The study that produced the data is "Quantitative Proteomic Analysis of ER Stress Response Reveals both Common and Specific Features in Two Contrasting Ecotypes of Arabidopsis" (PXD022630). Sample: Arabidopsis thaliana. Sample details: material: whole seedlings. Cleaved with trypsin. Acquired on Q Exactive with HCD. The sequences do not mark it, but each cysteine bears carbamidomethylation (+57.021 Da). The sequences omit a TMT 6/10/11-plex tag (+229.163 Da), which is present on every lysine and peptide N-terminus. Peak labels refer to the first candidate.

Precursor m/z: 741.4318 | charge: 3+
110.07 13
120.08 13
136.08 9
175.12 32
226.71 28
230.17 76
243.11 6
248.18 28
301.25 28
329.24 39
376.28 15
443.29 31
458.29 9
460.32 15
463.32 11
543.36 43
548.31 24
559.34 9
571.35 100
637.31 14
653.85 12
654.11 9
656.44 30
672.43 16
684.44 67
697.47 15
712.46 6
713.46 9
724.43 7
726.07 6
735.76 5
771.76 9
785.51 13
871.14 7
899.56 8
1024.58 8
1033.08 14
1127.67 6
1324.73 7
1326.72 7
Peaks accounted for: y1 at 175.12; y5 at 637.31; y7(2+) at 548.31; b1 at 329.24; b2 at 458.29; b3 at 559.34; b4 at 672.43; b5 at 785.51; b6 at 899.56; b8 at 1127.67; b14(2+) at 1024.58; y9-17(2+) at 653.85; a1 at 301.25; p-17(3+) at 735.76; immonium Y at 136.08; intact tag at 230.17
Interpretation: VETLLNLDTKPYSDR
Match probability: 99%
Modifications: only the fixed ones
Molecular formula: C93[13C]8H166N22[15N]2O31
Calculated monoisotopic mass: 2221.2360 Da
Mass error: +16.9 ppm
Intensity explained: 38%
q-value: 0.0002
Residues the ladder does not order: L7-D8, T9-K10, P11-D14